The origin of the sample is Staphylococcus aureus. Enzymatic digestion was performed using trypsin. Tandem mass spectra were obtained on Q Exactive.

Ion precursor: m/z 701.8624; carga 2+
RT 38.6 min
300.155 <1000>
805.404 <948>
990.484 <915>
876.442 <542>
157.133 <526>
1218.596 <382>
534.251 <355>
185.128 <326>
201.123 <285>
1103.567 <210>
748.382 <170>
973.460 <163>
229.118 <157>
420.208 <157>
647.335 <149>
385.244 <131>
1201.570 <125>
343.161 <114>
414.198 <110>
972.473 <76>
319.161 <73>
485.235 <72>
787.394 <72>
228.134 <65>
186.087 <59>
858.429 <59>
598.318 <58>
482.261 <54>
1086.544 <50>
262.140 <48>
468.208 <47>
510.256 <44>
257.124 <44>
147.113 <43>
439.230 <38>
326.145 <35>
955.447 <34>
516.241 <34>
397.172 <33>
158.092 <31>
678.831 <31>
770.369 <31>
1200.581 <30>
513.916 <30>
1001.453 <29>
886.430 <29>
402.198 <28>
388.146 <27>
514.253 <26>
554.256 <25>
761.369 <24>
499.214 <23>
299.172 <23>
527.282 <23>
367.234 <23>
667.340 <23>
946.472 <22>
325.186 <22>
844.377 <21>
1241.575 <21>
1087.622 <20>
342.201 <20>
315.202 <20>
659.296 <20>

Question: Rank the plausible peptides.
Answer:
1. AIDINAGTINTGDK [high]

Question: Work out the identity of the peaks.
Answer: y1+ = 147.113; a2+ = 157.133; NA-CO internal = 158.092; b2+ = 185.128; NA internal = 186.087; ID-CO internal = 201.123; IN internal = 228.134; ID internal = 229.118; y2+ = 262.140; INA internal = 299.172; b3+ = 300.155; y3+ = 319.161; IDI internal = 342.201; DIN internal = 343.161; NTGD internal = 388.146; y4-H2O+ = 402.198; DINA internal = 414.198; y4+ = 420.208; b5-NH3+ = 510.256; y5-H2O+ = 516.241; b5+ = 527.282; y5+ = 534.251; b6+ = 598.318; y6+ = 647.335; y7+ = 748.382; y8-H2O+ = 787.394; y8+ = 805.404; y9-H2O+ = 858.429; y9+ = 876.442; y10-H2O+ = 972.473; y10-NH3+ = 973.460; y10+ = 990.484; y11-NH3+ = 1086.544; y11+ = 1103.567; y12-H2O+ = 1200.581; y12-NH3+ = 1201.570; y12+ = 1218.596

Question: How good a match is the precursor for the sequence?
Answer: The mass error is +0.2 ppm, as the calculated m/z is 701.8623.

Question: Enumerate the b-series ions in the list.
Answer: b2, b3, b5 and b6.

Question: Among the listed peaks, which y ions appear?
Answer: y1, y2, y3, y4, y5, y6, y7, y8, y9, y10, y11 and y12.